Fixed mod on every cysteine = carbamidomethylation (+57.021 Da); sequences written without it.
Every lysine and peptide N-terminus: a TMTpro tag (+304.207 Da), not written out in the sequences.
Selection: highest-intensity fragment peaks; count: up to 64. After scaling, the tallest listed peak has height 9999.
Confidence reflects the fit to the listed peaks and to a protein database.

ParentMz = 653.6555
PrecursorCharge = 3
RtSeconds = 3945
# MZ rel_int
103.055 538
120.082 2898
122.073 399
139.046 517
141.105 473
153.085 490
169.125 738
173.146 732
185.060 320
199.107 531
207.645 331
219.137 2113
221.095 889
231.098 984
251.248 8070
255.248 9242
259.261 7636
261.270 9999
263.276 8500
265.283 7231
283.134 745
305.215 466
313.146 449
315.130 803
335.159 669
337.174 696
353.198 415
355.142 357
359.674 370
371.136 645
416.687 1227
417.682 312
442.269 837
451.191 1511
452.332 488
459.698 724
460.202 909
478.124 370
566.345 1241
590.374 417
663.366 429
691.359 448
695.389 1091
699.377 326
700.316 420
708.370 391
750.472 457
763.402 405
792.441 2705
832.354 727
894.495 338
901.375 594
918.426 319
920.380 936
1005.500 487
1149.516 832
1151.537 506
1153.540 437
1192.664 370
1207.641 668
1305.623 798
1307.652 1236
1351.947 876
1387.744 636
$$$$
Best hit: HCDDSFTPEDK (confidence 90%)
Precursor mass error: +5.6 ppm
Intensity explained: 16%
Bond coverage: 6 of 10
Observed mass: 1957.945 Da
Order not fixed by the main ion series: C2-D4, F6-T7, D10-K11
Matched peaks: 120.082 [immonium F]; 305.215 [intact tag]; 416.687 [b4++]; 442.269 [b1]; 451.191 [b5-H2O++]; 460.202 [b5++]; 566.345 [y2]; 695.389 [y3]; 792.441 [y4]; 832.354 [b4]; 901.375 [b5-H2O]; 1149.516 [b7-H2O]

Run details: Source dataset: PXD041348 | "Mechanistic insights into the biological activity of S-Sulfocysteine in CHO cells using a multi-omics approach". The specimen is from Cricetulus griseus. The sample: run type: fraction series; strain: CHO-K1 GS; material: cells; extract: tryptic peptides, high pH reversed-phase fraction; fraction: fraction 1. The digest was prepared with trypsin. For these measurements the instrument was timsTOF Pro.